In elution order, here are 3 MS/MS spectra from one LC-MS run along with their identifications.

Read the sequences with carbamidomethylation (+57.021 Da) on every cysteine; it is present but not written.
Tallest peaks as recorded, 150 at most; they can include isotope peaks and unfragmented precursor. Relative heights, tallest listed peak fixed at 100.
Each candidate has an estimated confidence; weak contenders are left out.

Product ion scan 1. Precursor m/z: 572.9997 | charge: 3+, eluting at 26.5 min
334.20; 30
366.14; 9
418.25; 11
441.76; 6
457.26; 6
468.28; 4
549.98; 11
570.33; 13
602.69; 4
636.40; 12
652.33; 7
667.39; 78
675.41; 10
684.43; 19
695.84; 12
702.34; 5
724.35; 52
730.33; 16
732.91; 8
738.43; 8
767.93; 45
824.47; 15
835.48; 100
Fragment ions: 570.33: y_5, 667.39: y_6, 334.20: y_6++, 738.43: y_7, 835.48: y_8, 418.25: y_8++, 441.76: b_8++
Sequence: VKLQSQPTPAPGQLPR 90%
Mods: none
Neutral mass: 1715.977 Da

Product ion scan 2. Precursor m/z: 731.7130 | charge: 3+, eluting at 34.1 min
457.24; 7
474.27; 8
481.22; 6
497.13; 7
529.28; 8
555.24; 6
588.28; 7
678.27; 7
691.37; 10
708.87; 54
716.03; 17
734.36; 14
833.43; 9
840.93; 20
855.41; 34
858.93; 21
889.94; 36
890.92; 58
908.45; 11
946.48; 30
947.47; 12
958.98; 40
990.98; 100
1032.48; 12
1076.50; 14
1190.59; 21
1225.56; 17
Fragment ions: 734.36: y_6, 833.43: y_7, 947.47: y_8, 1076.50: y_9, 855.41: y_15++, 890.92: y_16++, 990.98: y_18++, 858.93: y_16-CH4SO++
Sequence: IVSIASTM(ox)GKLENVSNEWAK 90%
Mods: oxidation on M8
Neutral mass: 2192.117 Da

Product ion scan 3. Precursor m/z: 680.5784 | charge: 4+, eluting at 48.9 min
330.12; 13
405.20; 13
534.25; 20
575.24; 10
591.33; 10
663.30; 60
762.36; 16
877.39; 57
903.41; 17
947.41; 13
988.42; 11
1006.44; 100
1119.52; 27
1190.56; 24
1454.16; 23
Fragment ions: 405.20: y_3, 534.25: y_4, 663.30: y_5, 762.36: y_6, 877.39: y_7, 1006.44: y_8, 1119.52: y_9, 1190.56: y_10, 575.24: b_6, 903.41: b_10, 988.42: y_8-H2O
Sequence: ATDTGEIGSALLAAEEAIEDVEETER 90%
Mods: none
Neutral mass: 2718.284 Da

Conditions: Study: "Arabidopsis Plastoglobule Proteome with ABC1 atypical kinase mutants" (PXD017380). Material from Arabidopsis thaliana was analysed. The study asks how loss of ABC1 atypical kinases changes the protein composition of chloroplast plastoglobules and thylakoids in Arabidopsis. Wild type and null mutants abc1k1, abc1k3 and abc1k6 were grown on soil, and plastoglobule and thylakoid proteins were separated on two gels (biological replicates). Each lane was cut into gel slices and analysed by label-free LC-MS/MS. Recorded for this sample: strain: Col-0; time: 2.5 weeks growth; medium: soil, 16 hour photoperiod. Protease: trypsin. Acquisition instrument: Q Exactive.